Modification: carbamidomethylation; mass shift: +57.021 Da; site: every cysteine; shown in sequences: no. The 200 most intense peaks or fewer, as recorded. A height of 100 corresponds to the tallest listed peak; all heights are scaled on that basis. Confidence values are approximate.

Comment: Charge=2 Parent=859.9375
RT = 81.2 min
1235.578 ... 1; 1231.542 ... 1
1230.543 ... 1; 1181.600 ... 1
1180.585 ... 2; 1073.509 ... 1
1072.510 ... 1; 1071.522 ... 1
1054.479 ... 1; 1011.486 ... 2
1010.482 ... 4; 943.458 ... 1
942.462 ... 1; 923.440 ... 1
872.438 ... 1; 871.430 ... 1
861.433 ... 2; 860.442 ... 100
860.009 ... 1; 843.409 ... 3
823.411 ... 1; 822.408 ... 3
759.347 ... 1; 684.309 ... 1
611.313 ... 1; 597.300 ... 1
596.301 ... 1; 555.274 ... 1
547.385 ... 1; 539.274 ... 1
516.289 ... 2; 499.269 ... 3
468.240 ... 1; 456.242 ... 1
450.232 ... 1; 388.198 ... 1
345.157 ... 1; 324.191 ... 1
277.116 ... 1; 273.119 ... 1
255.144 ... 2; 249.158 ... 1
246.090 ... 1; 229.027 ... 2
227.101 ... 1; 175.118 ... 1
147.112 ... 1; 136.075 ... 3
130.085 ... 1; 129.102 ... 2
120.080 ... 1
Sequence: (-17.03)-QVISGAGISTPQYSTAR
Chance of being right: 0.90
Next best: none in contention
Calculated mass: 1717.8635 Da | Intensity explained: 15% | Cleavages seen: 8 of 16 | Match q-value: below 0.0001 | Precursor neutral mass: 1717.860 Da | Residues whose order the peaks leave open: Q1-I3, S4-G5, P11-A16
Annotated peaks:
136.08  immonium Y
175.12  y1
273.12  int(SGAG)
324.19  b3
450.23  b5-H2O
468.24  b5
539.27  b6
596.30  b7
597.30  b7 iso1
822.41  y7
823.41  y7 iso1
923.44  y8
1010.48  y9
1011.49  y9 iso1
1180.59  y11

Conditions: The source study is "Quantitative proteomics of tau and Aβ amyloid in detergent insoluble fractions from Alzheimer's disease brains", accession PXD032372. The sample originates from Homo sapiens. The sample: material: frontal cortex; clinical group: Alzheimer's disease. The enzyme used for digestion was trypsin. Setup: Orbitrap Eclipse, HCD.